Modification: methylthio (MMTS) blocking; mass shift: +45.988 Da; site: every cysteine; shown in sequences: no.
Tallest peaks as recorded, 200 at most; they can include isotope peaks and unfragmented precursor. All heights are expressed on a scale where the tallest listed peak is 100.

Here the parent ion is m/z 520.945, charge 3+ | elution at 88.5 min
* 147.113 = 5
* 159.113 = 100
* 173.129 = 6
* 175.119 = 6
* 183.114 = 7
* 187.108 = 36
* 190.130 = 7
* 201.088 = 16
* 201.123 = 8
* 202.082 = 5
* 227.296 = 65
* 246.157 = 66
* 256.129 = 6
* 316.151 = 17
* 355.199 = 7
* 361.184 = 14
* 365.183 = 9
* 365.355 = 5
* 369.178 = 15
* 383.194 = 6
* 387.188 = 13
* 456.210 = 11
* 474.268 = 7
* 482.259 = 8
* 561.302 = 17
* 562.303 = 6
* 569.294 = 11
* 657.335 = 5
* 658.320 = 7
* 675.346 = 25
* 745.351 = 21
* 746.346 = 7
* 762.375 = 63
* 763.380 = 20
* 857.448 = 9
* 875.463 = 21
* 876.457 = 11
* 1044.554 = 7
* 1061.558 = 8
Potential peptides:
1) SVEALSVLSNSIDAR [0.99]
PTMs: none; Elemental formula: C65H113N19O25; Calculated mass: 1559.8155 Da; Explained intensity: 79%; Bonds covered: 12 of 14; Neutral mass: 1559.813 Da; Residues the ladder does not order: S1-V2, S6-V7
Fragment ions:
- 159.113: a2+
- 173.129: int LS-CO
- 175.119: y1+
- 183.114: int LS-H2O
- 187.108: b2+
- 201.088: int EA
- 201.123: int LS
- 202.082: int SN
- 246.157: y2+
- 316.151: b3+
- 361.184: y3+
- 369.178: b4-H2O+
- 387.188: b4+
- 474.268: y4+
- 482.259: b5-H2O+
- 561.302: y5+
- 562.303: y5+ isotope
- 569.294: b6-H2O+
- 657.335: y6-H2O+
- 658.320: y6-NH3+
- 675.346: y6+
- 745.351: y7-NH3+
- 762.375: y7+
- 763.380: y7+ isotope
- 857.448: y8-H2O+
- 875.463: y8+
- 1061.558: y10+

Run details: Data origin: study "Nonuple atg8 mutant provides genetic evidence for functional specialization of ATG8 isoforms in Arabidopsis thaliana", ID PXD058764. The sample originates from Arabidopsis thaliana. Recorded for this sample: strain: Col-0; material: seedlings, 7-day-old; extract: streptavidin pull-down of biotinylated proteins, on-bead trypsin digest. Digestion protease: trypsin. Precursors were fragmented using HCD; instrument: Orbitrap Exploris 480.